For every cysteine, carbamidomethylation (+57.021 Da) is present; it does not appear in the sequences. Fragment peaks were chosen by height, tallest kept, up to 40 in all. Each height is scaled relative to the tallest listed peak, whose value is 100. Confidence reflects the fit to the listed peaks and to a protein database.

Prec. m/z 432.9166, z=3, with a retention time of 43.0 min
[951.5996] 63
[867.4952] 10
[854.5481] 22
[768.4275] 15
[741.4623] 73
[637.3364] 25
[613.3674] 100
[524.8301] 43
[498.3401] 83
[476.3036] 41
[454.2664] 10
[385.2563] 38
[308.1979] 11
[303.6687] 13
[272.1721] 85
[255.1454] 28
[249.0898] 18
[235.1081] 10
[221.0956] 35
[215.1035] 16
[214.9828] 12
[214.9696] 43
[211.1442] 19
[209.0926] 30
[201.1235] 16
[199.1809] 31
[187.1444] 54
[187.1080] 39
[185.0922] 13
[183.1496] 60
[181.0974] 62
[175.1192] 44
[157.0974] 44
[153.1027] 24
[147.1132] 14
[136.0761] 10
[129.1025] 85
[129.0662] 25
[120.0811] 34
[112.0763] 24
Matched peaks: {"175.1192": "y1", "272.1721": "y2", "385.2563": "y3", "498.3401": "y4", "613.3674": "y5", "741.4623": "y6", "854.5481": "y7", "951.5996": "y8", "476.3036": "y8++", "524.8301": "y9++", "249.0898": "b2", "255.1454": "y2-NH3", "185.0922": "b2-CH4SO", "221.0956": "a2", "183.1496": "int PI-CO", "211.1442": "int PI", "308.1979": "int PPI", "454.2664": "int PIKD"}
Peptide call: M(ox)TPPIKDLLPR (confidence 99%)
Share of listed intensity explained: 55%
Backbone bonds with an ion: 9 of 10
Neutral mass: 1295.728 Da
Residues whose order the peaks leave open: M1-T2

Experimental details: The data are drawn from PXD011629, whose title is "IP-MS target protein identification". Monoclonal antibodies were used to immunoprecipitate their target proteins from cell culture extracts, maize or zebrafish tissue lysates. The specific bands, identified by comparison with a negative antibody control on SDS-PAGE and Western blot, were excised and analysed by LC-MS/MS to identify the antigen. Sample conditions: material: SDS-PAGE gel band of immunoprecipitate; treatment: immunoprecipitation with monoclonal antibody; extract: antibody pull-down, in-gel digest. Peptides were produced with trypsin as the protease. The fragmentation method was HCD.